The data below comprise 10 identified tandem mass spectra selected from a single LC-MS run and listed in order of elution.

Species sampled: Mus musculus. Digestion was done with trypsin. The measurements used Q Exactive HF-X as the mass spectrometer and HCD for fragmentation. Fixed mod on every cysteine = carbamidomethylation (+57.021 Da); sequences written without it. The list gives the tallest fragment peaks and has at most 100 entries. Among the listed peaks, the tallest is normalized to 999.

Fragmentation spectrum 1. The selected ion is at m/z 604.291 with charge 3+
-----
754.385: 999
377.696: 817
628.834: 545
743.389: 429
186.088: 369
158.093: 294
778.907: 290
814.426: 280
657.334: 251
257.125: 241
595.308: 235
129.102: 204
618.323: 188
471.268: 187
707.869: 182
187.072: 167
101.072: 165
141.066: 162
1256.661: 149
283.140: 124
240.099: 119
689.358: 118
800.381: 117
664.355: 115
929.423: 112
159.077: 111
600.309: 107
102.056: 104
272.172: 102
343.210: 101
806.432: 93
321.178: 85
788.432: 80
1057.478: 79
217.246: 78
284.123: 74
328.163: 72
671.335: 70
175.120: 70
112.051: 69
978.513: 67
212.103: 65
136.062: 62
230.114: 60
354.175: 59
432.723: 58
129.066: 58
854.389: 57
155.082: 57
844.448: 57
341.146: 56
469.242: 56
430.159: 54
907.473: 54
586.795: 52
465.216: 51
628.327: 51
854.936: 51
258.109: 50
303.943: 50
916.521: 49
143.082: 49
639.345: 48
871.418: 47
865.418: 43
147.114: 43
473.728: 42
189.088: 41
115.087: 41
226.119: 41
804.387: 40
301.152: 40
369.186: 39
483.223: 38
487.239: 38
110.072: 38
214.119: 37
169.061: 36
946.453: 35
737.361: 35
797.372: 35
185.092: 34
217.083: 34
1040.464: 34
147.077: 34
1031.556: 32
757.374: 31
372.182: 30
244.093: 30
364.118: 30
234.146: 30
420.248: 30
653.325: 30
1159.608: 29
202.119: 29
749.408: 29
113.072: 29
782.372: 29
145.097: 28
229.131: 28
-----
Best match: ADNEKLEEQPGEQAPR
Confidence in the match: very strong
Molecular formula: C74H119N23O30; Taxon: Mus musculus
Matched peaks: y_7 at 754.385; y_7^2 at 377.696; y_1-17 at 158.093; y_6 at 657.334; y_4 at 471.268; b_2 at 187.072; immonium Q at 101.072; internal QPG at 283.140; b_7 at 800.381; b_8 at 929.423; a_2 at 159.077; y_5 at 600.309; immonium E at 102.056; y_2 at 272.172; y_3 at 343.210; b_9 at 1057.478; internal PGE at 284.123; b_6 at 671.335; y_1 at 175.120; y_8-18^2 at 432.723; b_4 at 430.159; b_8^2 at 465.216; y_8-17 at 865.418; y_14-17^2 at 804.387; y_7-17^2 at 369.186; internal PGEQA at 483.223; b_2-18 at 169.061; y_7-17 at 737.361; b_9-17 at 1040.464; b_6-18 at 653.325; b_7-18 at 782.372
Another precursor seems to contribute: NAAAASAPGADKVAPGTSTR, charge 3, m/z 604.98; its peaks: b_2 at 186.088; b_3 at 257.125; b_4 at 328.163; y_6 at 618.323; y_7 at 689.358; y_8 at 788.432; y_9 at 916.521; y_10 at 1031.556; y_12 at 1159.608; y_13 at 1256.661

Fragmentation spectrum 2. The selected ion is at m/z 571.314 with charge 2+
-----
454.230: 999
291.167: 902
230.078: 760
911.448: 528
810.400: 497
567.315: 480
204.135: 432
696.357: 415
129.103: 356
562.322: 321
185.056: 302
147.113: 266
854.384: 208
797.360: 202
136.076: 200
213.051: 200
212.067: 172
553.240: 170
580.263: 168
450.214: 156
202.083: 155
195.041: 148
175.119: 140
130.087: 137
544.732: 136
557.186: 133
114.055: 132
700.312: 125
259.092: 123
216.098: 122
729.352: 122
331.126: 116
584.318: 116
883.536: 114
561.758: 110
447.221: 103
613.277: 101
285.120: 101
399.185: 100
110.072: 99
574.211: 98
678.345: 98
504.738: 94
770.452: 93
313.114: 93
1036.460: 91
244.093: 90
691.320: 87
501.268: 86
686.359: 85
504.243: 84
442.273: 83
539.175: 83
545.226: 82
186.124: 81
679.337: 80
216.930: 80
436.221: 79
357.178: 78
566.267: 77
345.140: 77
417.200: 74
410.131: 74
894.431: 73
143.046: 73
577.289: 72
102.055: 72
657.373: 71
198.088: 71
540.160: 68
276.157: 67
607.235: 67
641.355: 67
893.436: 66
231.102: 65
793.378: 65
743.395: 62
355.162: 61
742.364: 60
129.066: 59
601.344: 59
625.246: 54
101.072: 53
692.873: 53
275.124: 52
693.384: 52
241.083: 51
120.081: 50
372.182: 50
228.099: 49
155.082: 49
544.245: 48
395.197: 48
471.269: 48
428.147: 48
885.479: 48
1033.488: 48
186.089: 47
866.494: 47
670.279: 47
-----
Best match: EELLRPQEK
Confidence in the match: strong
Molecular formula: C49H84N14O17
Matched peaks: y_1-18 at 129.103; y_1 at 147.113; y_1-17 at 130.087; b_2 at 259.092; y_7 at 883.536; y_6 at 770.452; y_4 at 501.268; y_7^2 at 442.273; a_1 at 102.055; y_5 at 657.373; y_2 at 276.157; b_5 at 641.355; immonium Q at 101.072; b_2-18 at 241.083; b_3 at 372.182
Another precursor seems to contribute: DNTNEIYSGK, charge 2, m/z 570.76; its peaks: y_2 at 204.135; b_2 at 230.078; y_3 at 291.167; b_3 at 331.126; y_4 at 454.230; y_5 at 567.315; b_5 at 574.211; y_6 at 696.357; y_7 at 810.400; y_8 at 911.448

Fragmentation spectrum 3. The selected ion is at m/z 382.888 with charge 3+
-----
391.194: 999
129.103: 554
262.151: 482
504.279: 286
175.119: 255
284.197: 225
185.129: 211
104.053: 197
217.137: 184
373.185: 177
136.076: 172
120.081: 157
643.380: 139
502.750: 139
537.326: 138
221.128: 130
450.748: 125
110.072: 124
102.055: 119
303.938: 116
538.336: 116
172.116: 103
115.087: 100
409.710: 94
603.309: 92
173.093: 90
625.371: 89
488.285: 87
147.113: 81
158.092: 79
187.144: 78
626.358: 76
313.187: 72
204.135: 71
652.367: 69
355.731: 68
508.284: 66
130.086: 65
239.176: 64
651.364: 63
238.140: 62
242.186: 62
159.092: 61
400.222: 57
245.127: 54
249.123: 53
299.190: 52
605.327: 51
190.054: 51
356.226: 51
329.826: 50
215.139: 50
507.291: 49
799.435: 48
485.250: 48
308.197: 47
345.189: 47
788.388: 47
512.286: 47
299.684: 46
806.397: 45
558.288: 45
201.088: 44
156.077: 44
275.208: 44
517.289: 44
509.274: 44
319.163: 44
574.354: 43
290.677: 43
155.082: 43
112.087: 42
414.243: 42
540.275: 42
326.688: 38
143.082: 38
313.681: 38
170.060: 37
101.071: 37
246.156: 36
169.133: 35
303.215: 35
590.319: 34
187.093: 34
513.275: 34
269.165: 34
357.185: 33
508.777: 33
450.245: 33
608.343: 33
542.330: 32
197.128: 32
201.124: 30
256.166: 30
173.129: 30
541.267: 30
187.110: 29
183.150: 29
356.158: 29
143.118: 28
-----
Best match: IKVSNTLESR
Confidence in the match: very strong
Molecular formula: C48H87N15O17
Matched peaks: y_3 at 391.194; y_2 at 262.151; y_4 at 504.279; y_1 at 175.119; y_3-18 at 373.185; b_6 at 643.380; immonium E at 102.055; b_6-18 at 625.371; y_1-17 at 158.092; b_6-17 at 626.358; b_6-18^2 at 313.187; y_9-18^2 at 508.284; b_2 at 242.186; y_2-17 at 245.127; y_5 at 605.327; y_7-18 at 788.388; y_7 at 806.397; y_9^2 at 517.289; immonium R-17 at 112.087; b_6-17^2 at 313.681; y_3-18^2 at 187.093; y_9-17^2 at 508.777; b_5 at 542.330

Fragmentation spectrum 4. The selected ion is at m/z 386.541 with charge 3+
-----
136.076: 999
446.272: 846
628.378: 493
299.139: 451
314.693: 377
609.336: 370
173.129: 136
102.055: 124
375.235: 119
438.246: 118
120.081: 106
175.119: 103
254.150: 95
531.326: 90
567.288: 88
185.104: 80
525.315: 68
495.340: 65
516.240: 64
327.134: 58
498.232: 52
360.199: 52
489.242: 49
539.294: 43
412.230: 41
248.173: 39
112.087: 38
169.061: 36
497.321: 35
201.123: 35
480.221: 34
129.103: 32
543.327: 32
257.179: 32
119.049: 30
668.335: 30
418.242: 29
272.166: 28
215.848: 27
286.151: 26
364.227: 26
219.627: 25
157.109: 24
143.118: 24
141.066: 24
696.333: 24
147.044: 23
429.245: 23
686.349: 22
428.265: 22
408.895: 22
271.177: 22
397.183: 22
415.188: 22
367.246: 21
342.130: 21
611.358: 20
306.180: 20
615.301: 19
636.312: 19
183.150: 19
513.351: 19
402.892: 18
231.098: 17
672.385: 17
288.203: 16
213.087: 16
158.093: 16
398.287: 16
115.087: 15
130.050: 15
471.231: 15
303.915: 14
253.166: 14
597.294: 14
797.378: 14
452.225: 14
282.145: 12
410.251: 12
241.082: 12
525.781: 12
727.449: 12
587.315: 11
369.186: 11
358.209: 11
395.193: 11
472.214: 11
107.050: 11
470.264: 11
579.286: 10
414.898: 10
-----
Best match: GHAVSYPASIR
Confidence in the match: very strong
Molecular formula: C51H80N16O15
Matched peaks: immonium Y at 136.076; y_4 at 446.272; b_6-18^2 at 299.139; internal SI-28 at 173.129; y_3 at 375.235; y_1 at 175.119; y_5-18 at 525.315; immonium R-17 at 112.087; internal SI at 201.123; y_5 at 543.327; y_5^2 at 272.166; y_1-18 at 157.109; y_4-17 at 429.245; y_4-18 at 428.265; y_2-17 at 271.177; y_2 at 288.203; y_1-17 at 158.093; b_5 at 452.225; y_3-17 at 358.209

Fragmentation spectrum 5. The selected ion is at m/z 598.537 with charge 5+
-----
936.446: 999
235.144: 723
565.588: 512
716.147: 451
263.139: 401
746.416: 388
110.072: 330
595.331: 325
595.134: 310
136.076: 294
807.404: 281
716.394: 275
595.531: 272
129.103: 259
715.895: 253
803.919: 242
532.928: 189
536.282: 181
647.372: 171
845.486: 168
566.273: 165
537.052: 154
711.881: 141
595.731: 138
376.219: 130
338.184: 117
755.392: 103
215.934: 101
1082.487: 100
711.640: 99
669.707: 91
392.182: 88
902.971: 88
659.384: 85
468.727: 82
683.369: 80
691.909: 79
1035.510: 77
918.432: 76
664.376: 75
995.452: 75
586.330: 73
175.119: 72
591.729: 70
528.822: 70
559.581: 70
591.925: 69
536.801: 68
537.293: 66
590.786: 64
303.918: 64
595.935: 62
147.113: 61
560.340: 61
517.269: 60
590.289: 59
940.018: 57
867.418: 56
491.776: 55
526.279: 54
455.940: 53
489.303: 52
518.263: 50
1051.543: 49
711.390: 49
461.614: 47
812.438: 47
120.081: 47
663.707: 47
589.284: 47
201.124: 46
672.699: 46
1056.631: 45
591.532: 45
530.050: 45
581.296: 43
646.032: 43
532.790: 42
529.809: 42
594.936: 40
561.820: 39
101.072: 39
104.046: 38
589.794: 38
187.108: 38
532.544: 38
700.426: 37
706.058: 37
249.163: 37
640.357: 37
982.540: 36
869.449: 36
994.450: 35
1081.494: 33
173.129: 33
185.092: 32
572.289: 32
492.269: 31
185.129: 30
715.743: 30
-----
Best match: KPVRPHIVEKPTPSGPSGAAHVSGSQIVR
Confidence in the match: strong
Molecular formula: C131H218N42O38; Taxon: Mus musculus
Matched peaks: y_7 at 746.416; immonium H at 110.072; precursor-17^5 isotope at 595.331; precursor-17^5 at 595.134; precursor-17^5 2nd isotope at 595.531; y_17^2 at 803.919; y_17^3 at 536.282; y_8 at 845.486; y_15^2 at 711.881; precursor-17^5 3rd isotope at 595.731; y_16^2 at 755.392; b_20^3 at 669.707; y_19^2 at 902.971; y_6 at 659.384; y_14^2 at 683.369; b_12^2 at 691.909; y_1 at 175.119; b_9^2 at 528.822; y_9^2 at 491.776; b_12^3 at 461.614; b_9 at 1056.631; b_19^3 at 646.032; precursor-18^5 at 594.936; immonium Q at 101.072; internal PVRPHI at 700.426; y_9 at 982.540

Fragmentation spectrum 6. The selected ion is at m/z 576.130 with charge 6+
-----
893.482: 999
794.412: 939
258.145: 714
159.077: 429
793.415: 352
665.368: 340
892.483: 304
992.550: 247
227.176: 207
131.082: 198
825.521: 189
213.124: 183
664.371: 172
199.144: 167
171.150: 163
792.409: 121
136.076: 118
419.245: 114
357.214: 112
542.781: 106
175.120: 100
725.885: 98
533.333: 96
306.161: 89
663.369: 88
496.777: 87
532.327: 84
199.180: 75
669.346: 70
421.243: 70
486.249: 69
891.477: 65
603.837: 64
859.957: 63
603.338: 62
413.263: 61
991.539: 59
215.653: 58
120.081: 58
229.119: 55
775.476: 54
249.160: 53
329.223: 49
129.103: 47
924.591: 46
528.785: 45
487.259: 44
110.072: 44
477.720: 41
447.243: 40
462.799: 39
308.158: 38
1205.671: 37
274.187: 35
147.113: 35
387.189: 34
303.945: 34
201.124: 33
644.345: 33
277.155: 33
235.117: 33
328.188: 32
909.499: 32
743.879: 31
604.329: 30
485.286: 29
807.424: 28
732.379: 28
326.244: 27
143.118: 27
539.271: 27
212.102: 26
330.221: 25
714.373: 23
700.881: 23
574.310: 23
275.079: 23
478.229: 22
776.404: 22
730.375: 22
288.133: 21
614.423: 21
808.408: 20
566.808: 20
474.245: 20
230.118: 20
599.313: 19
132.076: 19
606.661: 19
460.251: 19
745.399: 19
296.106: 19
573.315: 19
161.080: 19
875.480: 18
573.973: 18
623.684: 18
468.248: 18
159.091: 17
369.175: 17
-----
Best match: HPPENGKPNILNCYVTQFHPPHIEIQMLK
Confidence in the match: strong
Molecular formula: C156H239N43O42S2; Taxon: Mus musculus
Matched peaks: immonium Y at 136.076; b_10^2 at 542.781; y_10^2 isotope at 603.837; y_14^2 at 859.957; y_10^2 at 603.338; immonium F at 120.081; y_1-18 at 129.103; immonium H at 110.072; b_9-17^2 at 477.720; y_10 at 1205.671; y_1 at 147.113; b_2 at 235.117; y_15^2 at 909.499; y_17^3 at 714.373; b_5^2 at 288.133; b_11^2 at 599.313; y_15^3 at 606.661; y_12^2 at 745.399
Another precursor seems to contribute: SAVVEMLIMR, charge 2, m/z 574.81; its peaks: b_2 at 159.077; y_1 at 175.120; b_3 at 258.145; y_2 at 306.161; b_4 at 357.214; y_3 at 419.245; y_4 at 532.327; y_5 at 663.369; y_6 at 792.409; y_7 at 891.477

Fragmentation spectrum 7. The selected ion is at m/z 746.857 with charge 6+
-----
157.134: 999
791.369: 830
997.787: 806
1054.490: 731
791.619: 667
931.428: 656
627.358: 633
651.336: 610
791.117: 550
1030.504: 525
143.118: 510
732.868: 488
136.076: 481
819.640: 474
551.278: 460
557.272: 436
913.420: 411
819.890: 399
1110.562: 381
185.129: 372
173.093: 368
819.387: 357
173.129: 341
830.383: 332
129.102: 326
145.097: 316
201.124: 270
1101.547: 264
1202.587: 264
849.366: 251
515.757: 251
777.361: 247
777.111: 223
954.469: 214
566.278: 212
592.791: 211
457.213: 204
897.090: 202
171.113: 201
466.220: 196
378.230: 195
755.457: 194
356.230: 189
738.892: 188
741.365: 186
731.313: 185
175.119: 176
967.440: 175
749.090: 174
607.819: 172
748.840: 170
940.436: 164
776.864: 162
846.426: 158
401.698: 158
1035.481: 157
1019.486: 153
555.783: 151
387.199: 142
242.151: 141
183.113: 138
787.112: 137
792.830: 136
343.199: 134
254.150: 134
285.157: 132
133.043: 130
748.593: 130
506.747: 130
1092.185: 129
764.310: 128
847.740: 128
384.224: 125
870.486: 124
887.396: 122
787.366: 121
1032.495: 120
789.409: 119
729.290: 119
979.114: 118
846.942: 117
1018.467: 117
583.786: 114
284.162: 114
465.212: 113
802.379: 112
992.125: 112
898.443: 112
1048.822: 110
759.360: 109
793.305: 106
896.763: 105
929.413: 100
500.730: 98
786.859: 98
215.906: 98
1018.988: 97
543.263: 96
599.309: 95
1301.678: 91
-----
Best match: ALCDRDVTVTAIGIGDMFHETHESENLYSIACDKPQQVR
Confidence in the match: very strong
Molecular formula: C189H299N55O65S3; Taxon: Mus musculus
Matched peaks: a_2 at 157.134; y_25^3 at 997.787; y_27^3 at 1054.490; b_8 at 931.428; y_5 at 627.358; y_11^2 at 651.336; b_9 at 1030.504; internal IG-28 at 143.118; y_12^2 at 732.868; immonium Y at 136.076; y_9^2 at 551.278; b_10-18^2 at 557.272; b_8-18 at 913.420; b_2 at 185.129; internal TA at 173.093; internal VT-28 at 173.129; b_7 at 830.383; internal TA-28 at 145.097; internal VT at 201.124; y_9 at 1101.547; b_11 at 1202.587; b_9^2 at 515.757; y_16^2 at 954.469; b_10^2 at 566.278; b_11-18^2 at 592.791; b_8-18^2 at 457.213; y_22^3 isotope at 897.090; internal IG at 171.113; b_8^2 at 466.220; y_6^2 at 378.230; y_6 at 755.457; b_6 at 731.313; y_1 at 175.119; y_10^2 at 607.819; y_23^3 at 940.436; y_14^2 at 846.426; y_26^3 at 1035.481; y_17^2 isotope at 1019.486; internal AIG at 242.151; internal VT-18 at 183.113; internal TAIG at 343.199; immonium C(cam) at 133.043; b_9-18^2 at 506.747; y_28^3 at 1092.185; y_21^3 at 847.740; y_7 at 870.486; y_13^2 at 789.409; y_22^3 at 896.763; y_17^2 at 1018.988; y_10-17^2 at 599.309; y_11 at 1301.678

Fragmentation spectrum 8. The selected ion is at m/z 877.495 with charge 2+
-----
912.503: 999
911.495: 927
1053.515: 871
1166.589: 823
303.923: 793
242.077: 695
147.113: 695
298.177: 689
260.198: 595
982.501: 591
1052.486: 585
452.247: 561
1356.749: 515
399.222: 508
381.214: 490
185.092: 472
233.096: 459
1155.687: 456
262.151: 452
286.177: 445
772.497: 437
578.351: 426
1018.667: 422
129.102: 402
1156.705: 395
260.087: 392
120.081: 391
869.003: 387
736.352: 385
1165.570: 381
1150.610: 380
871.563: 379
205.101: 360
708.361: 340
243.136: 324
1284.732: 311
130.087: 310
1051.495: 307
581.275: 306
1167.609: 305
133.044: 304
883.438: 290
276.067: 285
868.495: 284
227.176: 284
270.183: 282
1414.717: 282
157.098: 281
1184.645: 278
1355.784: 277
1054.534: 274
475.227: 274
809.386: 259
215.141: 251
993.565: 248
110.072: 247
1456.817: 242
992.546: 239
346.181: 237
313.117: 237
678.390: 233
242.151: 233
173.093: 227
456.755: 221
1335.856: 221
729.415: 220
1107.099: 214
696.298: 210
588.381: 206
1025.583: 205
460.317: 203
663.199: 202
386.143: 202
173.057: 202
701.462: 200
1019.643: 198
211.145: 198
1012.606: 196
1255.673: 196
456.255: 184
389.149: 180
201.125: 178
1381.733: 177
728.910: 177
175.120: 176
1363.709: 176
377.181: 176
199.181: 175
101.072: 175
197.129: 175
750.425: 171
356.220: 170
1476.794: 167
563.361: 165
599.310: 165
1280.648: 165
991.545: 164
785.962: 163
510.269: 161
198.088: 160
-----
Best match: [Acetyl]-AALTAEHFVALQSLLK
Confidence in the match: very strong
Molecular formula: C81H132N20O23; Taxon: Mus musculus
Matched peaks: y_1 at 147.113; b_3 at 298.177; y_2 at 260.198; b_9 at 982.501; b_5-18 at 452.247; b_4 at 399.222; b_4-18 at 381.214; b_2 at 185.092; y_10 at 1155.687; internal ALT at 286.177; y_7 at 772.497; y_10^2 at 578.351; y_1-18 at 129.102; immonium F at 120.081; precursor-18^2 isotope at 869.003; b_7 at 736.352; y_8 at 871.563; y_11 at 1284.732; y_1-17 at 130.087; b_8 at 883.438; precursor-18^2 at 868.495; a_3 at 270.183; a_2 at 157.098; y_12 at 1355.784; immonium H at 110.072; y_13 at 1456.817; y_12^2 at 678.390; y_13^2 isotope at 729.415; y_5 at 588.381; y_4 at 460.317; y_6 at 701.462; b_13 at 1381.733; y_13^2 at 728.910; b_13-18 at 1363.709; immonium Q at 101.072; b_14-18 at 1476.794; b_6 at 599.310

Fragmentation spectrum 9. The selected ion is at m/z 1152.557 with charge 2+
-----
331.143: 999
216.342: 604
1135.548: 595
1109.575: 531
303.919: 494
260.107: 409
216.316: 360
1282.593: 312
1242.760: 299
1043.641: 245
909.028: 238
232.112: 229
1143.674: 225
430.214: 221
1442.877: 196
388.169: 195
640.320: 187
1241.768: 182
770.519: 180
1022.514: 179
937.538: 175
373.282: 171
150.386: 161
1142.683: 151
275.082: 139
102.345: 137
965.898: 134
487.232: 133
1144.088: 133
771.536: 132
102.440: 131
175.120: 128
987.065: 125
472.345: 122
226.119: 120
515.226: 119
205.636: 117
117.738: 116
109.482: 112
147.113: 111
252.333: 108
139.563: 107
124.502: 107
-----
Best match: NCLVDLLGHPFFWTWENR
Confidence in the match: strong
Molecular formula: C108H150N28O27S; Taxon: Mus musculus
Matched peaks: y_9 at 1282.593; b_3 at 388.169; b_9 at 1022.514; b_2 at 275.082; b_4 at 487.232; y_1 at 175.120
Another precursor seems to contribute: CVAVGPGGYTVVVCIGQIVLLK, charge 2, m/z 1151.65; its peaks: y_1 at 147.113; b_2 at 260.107; b_3 at 331.143; y_3 at 373.282; b_4 at 430.214; y_7 at 770.519; y_11 at 1241.768

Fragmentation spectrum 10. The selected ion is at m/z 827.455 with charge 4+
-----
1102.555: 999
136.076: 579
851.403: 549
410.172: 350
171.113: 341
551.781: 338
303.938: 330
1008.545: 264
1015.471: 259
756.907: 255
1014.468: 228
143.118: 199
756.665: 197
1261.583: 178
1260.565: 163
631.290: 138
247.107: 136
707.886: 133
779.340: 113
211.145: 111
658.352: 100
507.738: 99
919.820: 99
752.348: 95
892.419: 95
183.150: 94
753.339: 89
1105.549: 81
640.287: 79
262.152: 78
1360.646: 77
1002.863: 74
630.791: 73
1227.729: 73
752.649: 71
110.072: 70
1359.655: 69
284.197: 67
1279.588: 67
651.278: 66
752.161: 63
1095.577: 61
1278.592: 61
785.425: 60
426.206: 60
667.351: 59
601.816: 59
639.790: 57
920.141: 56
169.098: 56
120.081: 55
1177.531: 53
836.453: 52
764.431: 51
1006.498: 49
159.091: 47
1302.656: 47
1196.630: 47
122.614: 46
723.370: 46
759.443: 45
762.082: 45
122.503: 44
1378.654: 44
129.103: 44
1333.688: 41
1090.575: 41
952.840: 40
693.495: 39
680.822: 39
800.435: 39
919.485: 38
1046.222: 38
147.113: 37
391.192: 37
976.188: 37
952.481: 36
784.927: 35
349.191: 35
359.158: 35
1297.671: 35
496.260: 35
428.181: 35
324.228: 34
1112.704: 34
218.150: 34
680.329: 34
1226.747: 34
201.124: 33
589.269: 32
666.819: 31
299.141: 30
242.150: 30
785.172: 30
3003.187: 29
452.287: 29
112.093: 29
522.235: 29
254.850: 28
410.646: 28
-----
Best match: AVLPAVCFNRPFLIVIYHTSAQSILFMAK
Confidence in the match: strong
Molecular formula: C156H244N38O37S2; Taxon: Mus musculus
Matched peaks: immonium Y at 136.076; b_2 at 171.113; a_2 at 143.118; y_12-18^2 at 658.352; y_23^3 isotope at 919.820; immonium H at 110.072; b_3 at 284.197; y_27^4 2nd isotope at 785.425; y_12^2 at 667.351; immonium F at 120.081; y_11 at 1196.630; y_1-18 at 129.103; y_12 at 1333.688; y_23^3 at 919.485; y_1 at 147.113; y_25^3 at 976.188; y_27^4 at 784.927; y_3 at 349.191; y_4 at 496.260; y_2 at 218.150; y_2-17 at 201.124; y_27^4 isotope at 785.172; b_5 at 452.287
Another precursor seems to contribute: HGWEELVYYTVPLIQEMESR, charge 3, m/z 827.07; its peaks: y_2 at 262.152; y_3 at 391.192; y_4 at 522.235; y_5 at 651.278; y_6 at 779.340; b_7 at 851.403; y_7 at 892.419; b_8 at 1014.468; y_9 at 1102.555; b_9 at 1177.531